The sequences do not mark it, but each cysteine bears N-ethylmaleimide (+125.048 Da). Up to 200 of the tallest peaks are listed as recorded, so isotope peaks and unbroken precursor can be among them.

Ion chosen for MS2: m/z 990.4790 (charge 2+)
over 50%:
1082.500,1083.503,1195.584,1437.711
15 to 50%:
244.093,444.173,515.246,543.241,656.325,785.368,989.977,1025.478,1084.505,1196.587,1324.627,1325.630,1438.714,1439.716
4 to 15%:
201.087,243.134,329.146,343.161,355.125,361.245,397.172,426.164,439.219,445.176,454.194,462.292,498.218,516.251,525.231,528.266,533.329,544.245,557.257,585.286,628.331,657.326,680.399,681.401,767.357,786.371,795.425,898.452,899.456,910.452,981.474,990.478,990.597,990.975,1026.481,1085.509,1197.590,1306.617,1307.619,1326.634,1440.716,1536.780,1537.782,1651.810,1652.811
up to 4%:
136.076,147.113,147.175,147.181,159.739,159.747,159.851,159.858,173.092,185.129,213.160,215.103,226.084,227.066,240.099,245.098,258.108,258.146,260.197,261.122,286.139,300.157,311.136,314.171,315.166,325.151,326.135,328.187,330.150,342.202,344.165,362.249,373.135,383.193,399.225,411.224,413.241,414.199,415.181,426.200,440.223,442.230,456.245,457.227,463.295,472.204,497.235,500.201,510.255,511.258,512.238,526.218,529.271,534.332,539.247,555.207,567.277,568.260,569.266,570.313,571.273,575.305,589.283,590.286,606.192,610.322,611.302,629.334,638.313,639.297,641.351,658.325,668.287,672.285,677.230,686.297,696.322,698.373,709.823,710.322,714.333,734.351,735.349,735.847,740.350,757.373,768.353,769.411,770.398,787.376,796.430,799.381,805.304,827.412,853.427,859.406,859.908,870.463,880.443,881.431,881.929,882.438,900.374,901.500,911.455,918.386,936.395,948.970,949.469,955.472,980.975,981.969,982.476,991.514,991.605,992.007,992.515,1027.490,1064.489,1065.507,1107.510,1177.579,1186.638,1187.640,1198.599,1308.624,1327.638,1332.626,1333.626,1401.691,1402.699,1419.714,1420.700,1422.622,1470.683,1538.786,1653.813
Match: AEQDVLELGDDDFATTLK - 0.99
Molecular formula: C85H134N20O34; Calculated monoisotopic mass: 1978.9371 Da; Precursor mass error: +3.2 ppm; Explained intensity: 81%; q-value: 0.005; Observed mass: 1978.943 Da; Residues whose order the peaks leave open: A1-E2
Interpreted peaks: 147.113 y1+ | 173.092 a2+ | 201.087 b2+ | 213.160 internal VL | 215.103 internal DV | 240.099 internal EQ-H2O | 243.134 internal LE | 244.093 internal QD | 245.098 internal QD isotope | 258.108 internal EQ | 260.197 y2+ | 286.139 internal LGD | 300.157 internal ELG | 311.136 b3-H2O+ | 328.187 internal DVL | 329.146 b3+ | 330.150 b3+ isotope | 342.202 internal VLE | 343.161 internal QDV | 344.165 internal QDV isotope | 355.125 internal EQD-H2O | 361.245 y3+ | 362.249 y3+ isotope | 373.135 internal EQD | 413.241 internal LELG | 415.181 internal ELGD | 426.164 b4-H2O+ | 444.173 b4+ | 445.176 b4+ isotope | 456.245 internal QDVL | 457.227 internal DVLE | 462.292 y4+ | 463.295 y4+ isotope | 472.204 internal EQDV | 515.246 a5+ | 516.251 a5+ isotope | 525.231 b5-H2O+ | 526.218 b5-NH3+ | 533.329 y5+ | 534.332 y5+ isotope | 543.241 b5+ | 544.245 b5+ isotope | 628.331 a6+ | 629.334 a6+ isotope | 638.313 b6-H2O+ | 639.297 b6-NH3+ | 656.325 b6+ | 657.326 b6+ isotope | 658.325 b6+ 2nd isotope | 680.399 y6+ | 681.401 y6+ isotope | 757.373 a7+ | 767.357 b7-H2O+ | 785.368 b7+ | 786.371 b7+ isotope | 787.376 b7+ 2nd isotope | 795.425 y7+ | 796.430 y7+ isotope | 870.463 a8+ | 880.443 b8-H2O+ | 881.431 b8-NH3+ | 882.438 b8-NH3+ isotope | 898.452 b8+ | 899.456 b8+ isotope | 910.452 y8+ | 911.455 y8+ isotope | 955.472 b9+ | 981.474 prec-H2O++ | 981.969 prec-H2O++ isotope | 982.476 prec-H2O++ 2nd isotope | 990.478 prec++ | 990.975 prec++ isotope | 1025.478 y9+ | 1026.481 y9+ isotope | 1027.490 y9+ 2nd isotope | 1064.489 y10-H2O+ | 1082.500 y10+ | 1083.503 y10+ isotope | 1084.505 y10+ 2nd isotope | 1085.509 y10+ 3rd isotope | 1177.579 y11-H2O+ | 1195.584 y11+ | 1196.587 y11+ isotope | 1197.590 y11+ 2nd isotope | 1198.599 y11+ 3rd isotope | 1306.617 y12-H2O+ | 1307.619 y12-H2O+ isotope | 1308.624 y12-H2O+ 2nd isotope | 1324.627 y12+ | 1325.630 y12+ isotope | 1326.634 y12+ 2nd isotope | 1327.638 y12+ 3rd isotope | 1437.711 y13+ | 1438.714 y13+ isotope | 1439.716 y13+ 2nd isotope | 1440.716 y13+ 3rd isotope | 1536.780 y14+ | 1537.782 y14+ isotope | 1538.786 y14+ 2nd isotope | 1651.810 y15+ | 1652.811 y15+ isotope | 1653.813 y15+ 2nd isotope

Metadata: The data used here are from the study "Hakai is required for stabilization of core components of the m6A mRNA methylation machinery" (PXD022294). The sample was obtained from Drosophila melanogaster. Protein digestion was performed with trypsin. Instrument = Q Exactive Plus; fragmentation = HCD.